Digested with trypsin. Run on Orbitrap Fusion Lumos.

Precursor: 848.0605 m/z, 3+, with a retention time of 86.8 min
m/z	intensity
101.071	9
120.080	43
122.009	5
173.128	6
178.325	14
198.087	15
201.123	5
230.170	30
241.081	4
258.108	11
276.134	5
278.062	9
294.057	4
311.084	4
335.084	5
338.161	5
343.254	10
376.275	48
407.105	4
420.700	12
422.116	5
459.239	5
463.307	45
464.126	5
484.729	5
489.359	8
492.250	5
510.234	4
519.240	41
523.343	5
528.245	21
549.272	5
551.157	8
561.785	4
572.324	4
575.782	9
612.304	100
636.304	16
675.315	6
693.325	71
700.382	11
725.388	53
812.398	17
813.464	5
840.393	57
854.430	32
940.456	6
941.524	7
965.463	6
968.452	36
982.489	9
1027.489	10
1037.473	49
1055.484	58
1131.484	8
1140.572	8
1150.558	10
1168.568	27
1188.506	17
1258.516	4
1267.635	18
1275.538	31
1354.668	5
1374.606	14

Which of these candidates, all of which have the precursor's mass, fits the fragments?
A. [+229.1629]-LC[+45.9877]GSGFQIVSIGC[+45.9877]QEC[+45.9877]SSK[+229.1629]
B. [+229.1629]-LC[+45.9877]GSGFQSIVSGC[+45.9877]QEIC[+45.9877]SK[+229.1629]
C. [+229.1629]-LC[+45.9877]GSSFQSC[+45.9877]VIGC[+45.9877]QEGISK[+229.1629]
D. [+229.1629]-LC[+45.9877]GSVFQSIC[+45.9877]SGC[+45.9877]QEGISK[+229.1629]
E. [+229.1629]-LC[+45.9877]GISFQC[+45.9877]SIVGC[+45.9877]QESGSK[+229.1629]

B - [+229.1629]-LC[+45.9877]GSGFQSIVSGC[+45.9877]QEIC[+45.9877]SK[+229.1629].

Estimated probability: 99%
Assigned peaks: 101.071 [Imm-Q], 120.080 [Imm-F], 173.128 [int SI-CO], 201.123 [int SI], 230.170 [whole tag], 258.108 [int QE], 276.134 [int FQ], 278.062 [int C[+45.9877]Q], 294.057 [int C[+45.9877]GS], 335.084 [int GC[+45.9877]Q], 343.254 [b1], 376.275 [y1], 407.105 [int C[+45.9877]QE], 422.116 [int SGC[+45.9877]Q], 463.307 [y2], 464.126 [int GC[+45.9877]QE], 492.250 [b2], 549.272 [b3], 612.304 [y3], 636.304 [b4], 675.315 [b5-H2O], 693.325 [b5], 725.388 [y4], 812.398 [a6], 840.393 [b6], 854.430 [y5], 940.456 [a7], 965.463 [y6-NH3], 968.452 [b7], 982.489 [y6], 1027.489 [a8], 1037.473 [b8-H2O], 1055.484 [b8], 1131.484 [y7], 1140.572 [a9], 1150.558 [b9-H2O], 1168.568 [b9], 1188.506 [y8], 1258.516 [y9-NH3], 1267.635 [b10], 1275.538 [y9], 1354.668 [b11], 1374.606 [y10]